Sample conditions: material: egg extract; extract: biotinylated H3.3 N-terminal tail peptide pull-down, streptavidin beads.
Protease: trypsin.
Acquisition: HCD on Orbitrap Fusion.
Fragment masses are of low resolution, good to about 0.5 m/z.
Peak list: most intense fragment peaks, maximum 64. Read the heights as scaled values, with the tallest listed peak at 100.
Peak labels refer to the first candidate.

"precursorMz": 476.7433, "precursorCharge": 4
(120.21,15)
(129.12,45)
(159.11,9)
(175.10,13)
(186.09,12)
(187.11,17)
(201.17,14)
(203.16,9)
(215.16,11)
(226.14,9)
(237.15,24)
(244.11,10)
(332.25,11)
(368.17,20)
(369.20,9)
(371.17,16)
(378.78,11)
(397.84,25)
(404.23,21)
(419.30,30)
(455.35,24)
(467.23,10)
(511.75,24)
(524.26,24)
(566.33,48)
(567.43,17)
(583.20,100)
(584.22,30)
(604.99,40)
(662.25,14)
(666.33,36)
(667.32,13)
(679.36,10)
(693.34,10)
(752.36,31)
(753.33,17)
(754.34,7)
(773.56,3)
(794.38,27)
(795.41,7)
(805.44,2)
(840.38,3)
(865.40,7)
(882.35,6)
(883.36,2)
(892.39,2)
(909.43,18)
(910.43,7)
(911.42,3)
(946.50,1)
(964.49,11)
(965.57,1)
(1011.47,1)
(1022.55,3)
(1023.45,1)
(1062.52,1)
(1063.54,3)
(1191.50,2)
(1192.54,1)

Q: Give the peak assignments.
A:
mz,ion
583.20,b5
604.99,y10++
666.33,y5
584.22,b5 13C
794.38,y6
397.84,y6++ or y10-H2O+++
455.35,y7++
511.75,y8++
404.23,y3
909.43,y7
187.11,a2
371.17,b3
667.32,y5 13C
175.10,y1
186.09,b3++
215.16,b2
693.34,b12++
679.36,b6-NH3
910.43,y7 13C
795.41,y6 13C
882.35,b8
1022.55,y8
892.39,y7-NH3
883.36,b8 13C
1191.50,y10-NH3
1192.54,y10-NH3 13C
1023.45,y8 13C

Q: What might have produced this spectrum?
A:
- [Acetyl]-GDRPDLGEIDKFDKTR [0.99]

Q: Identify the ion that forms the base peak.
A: m/z 583.20 is b5: the first 5 residues (GDRPD), charge 1+.

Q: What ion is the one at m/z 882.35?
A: mz=882.35; ion=b8; description=the first 8 residues (GDRPDLGE), charge 1+

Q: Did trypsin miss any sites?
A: Cleavage was missed after K11 and K14, for a total of 2.